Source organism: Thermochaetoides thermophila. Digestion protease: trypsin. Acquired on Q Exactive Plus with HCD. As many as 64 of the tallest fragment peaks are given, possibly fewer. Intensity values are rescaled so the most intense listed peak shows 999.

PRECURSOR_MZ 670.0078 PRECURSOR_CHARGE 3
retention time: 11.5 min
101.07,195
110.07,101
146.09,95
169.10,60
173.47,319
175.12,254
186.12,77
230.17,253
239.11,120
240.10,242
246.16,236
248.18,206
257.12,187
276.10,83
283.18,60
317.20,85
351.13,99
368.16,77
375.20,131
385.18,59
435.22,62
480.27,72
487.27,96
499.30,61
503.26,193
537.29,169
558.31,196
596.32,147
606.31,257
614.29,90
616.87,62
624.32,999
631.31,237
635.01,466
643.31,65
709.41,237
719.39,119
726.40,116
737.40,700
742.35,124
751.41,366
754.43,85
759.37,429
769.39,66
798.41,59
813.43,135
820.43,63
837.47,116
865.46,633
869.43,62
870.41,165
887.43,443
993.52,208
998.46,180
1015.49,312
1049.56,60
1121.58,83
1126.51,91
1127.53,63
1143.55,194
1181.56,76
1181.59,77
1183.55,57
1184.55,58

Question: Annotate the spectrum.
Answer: 175.12 [y1 +R], 246.16 [y2 +A], 375.20 [y3 +E], 503.26 [y4 +Q], 631.31 [y5 +Q], 759.37 [y6 +Q], 887.43 [y7 +Q], 1015.49 [y8 +Q], 1143.55 [y9 +Q], 317.20 [b1 +(+229.16)-S], 480.27 [b2 +Y], 537.29 [b3 +G], 624.32 [b4 +S], 737.40 [b5 +L], 865.46 [b6 +Q], 993.52 [b7 +Q], 1121.58 [b8 +Q], 614.29 [y5-NH3], 742.35 [y6-NH3], 869.43 [y7-H2O], 870.41 [y7-NH3], 435.22 [y7-H2O^2], 998.46 [y8-NH3], 1126.51 [y9-NH3], 606.31 [b4-H2O], 719.39 [b5-H2O], 596.32 [a4], 709.41 [a5], 837.47 [a6], 257.12 [internal QQ], 385.18 [internal QQQ], 101.07 [Imm-Q], 230.17 [cleaved tag]

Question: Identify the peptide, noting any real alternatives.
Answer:
1. (+229.16)-SYGSLQQQQQQQEAR | 99%

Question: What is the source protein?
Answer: Putative oxysterol binding protein (CTHT_0051110, G0SDA8, Chaetomium thermophilum), residues 497 to 511.